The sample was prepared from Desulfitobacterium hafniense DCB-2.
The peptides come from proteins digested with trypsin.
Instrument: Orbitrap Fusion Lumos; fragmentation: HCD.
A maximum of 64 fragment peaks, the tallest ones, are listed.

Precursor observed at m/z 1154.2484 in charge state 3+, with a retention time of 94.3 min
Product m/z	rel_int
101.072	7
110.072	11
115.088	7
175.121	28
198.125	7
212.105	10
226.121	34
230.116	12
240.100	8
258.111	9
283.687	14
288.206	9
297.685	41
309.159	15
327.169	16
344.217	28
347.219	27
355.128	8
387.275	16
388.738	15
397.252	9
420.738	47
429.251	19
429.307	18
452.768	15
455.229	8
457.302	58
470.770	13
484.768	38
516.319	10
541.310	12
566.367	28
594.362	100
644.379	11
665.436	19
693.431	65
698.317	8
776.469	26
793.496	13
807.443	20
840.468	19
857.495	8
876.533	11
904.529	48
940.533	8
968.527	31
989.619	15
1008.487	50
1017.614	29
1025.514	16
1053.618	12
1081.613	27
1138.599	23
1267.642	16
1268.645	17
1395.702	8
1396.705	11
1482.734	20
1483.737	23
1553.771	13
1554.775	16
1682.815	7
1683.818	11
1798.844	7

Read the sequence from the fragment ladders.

The precursor appears at m/z 1154.2484 with charge 3+; its neutral mass is 3459.723 Da.

y ladder, starting at 19.018 for water plus a proton, read from the C-terminus:
y1 175.121: +156.103 = R
y2 288.206: +113.085 = L/I
y3 387.275: +99.069 = V
y4 516.319: +129.044 = E
y5 644.379: +128.060 = Q
y6 807.443: +163.064 = Y
y 1025.514: +218.071 = tentatively A + M(+15.99), or M + S, order unknown
y 1138.599: +113.085 = L/I
y 1267.642: +129.043 = E
y 1395.702: +128.060 = Q
y 1482.734: +87.032 = S
y 1553.771: +71.037 = A
y 1682.815: +129.044 = E
Between the last y ion and the whole peptide (MH+): 1777.92 = residues left unassigned

b ions: N-terminus first, starting mass one proton (1.007):
b1 344.217: +343.210 = N with the terminal +229.16
b2 457.302: +113.085 = L/I
b3 594.362: +137.060 = H
b4 693.431: +99.069 = V
b5 840.468: +147.037 = M(+15.99)
b6 968.527: +128.059 = Q
b7 1081.613: +113.086 = L/I

From b 1081.613, y 1682.815 and the neutral mass: 697.31 = residues left unassigned

The steps fix (tmt)-NLHVM(ox)QL<gap 697.31>EASQEL<gap 218.071>YQEVLR, where a mass stands for residues that they leave open. I and L are not distinguished.

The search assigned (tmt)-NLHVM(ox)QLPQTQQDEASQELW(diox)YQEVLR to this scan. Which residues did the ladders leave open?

697.31: PQTQQD, 697.303 by calculation
218.071: W(diox), 218.069 by calculation
Calculated mass 3459.693 Da; observed 3459.723 Da.

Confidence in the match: very likely
Fragment assignments: imm(Q) 101.072, imm(H) 110.072, y1 175.121, int(PQ-CO) 198.125, int(QT-H2O) 212.105, int(PQ) 226.121, int(QT) 230.116, int(QE-H2O) 240.100, int(QE) 258.111, y2 288.206, b3(2+) 297.685, int(PQT-H2O) 309.159, int(PQT) 327.169, b1 344.217, b4(2+) 347.219, y3 387.275, b5(2+) 420.738, a2 429.307, int(PQTQ) 455.229, b2 457.302, b6(2+) 484.768, y4 516.319, b7(2+) 541.310, a3 566.367, b3 594.362, y5 644.379, a4 665.436, b4 693.431, int(PQTQQD) 698.317, b5-CH4SO 776.469, y6 807.443, b5 840.468, b6-CH4SO 904.529, a6 940.533, b6 968.527, y7-NH3 1008.487, b7-CH4SO 1017.614, y7 1025.514, a7 1053.618, b7 1081.613, y8 1138.599, y9 1267.642, y9 isotope 1268.645, y10 1395.702, y10 isotope 1396.705, y11 1482.734, y11 isotope 1483.737, y12 1553.771, y12 isotope 1554.775, y13 1682.815, y13 isotope 1683.818